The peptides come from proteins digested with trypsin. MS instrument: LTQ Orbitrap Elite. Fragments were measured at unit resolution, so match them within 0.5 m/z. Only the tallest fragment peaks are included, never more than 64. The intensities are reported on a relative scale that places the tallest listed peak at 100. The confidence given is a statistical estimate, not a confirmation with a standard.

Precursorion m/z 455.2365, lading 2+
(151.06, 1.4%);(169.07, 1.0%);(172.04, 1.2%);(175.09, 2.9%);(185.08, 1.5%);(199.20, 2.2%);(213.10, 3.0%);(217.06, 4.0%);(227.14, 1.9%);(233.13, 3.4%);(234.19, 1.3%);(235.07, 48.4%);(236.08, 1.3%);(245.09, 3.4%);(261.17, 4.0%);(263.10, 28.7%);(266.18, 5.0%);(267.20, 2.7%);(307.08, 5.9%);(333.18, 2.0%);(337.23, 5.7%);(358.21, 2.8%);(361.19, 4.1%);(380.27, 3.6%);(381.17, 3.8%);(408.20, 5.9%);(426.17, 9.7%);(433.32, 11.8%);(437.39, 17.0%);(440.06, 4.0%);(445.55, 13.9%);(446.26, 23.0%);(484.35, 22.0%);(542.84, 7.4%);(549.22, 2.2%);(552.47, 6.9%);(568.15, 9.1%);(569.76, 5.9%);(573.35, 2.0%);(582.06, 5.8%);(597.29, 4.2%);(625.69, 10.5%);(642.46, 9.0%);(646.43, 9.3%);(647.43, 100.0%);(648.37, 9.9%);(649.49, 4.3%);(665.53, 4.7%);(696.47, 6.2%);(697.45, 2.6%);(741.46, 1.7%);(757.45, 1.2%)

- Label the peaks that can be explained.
  235.07 -> a2 | 245.09 -> b2-18 | 263.10 -> b2 | 337.23 -> y3 | 408.20 -> b3-18 | 426.17 -> b3 | 446.26 -> p-18^2+ | 484.35 -> y4 | 573.35 -> b4 | 647.43 -> y5 | 648.37 -> y5 13C

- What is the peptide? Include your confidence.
  DFYFSVK(+4)
ID confidence: probable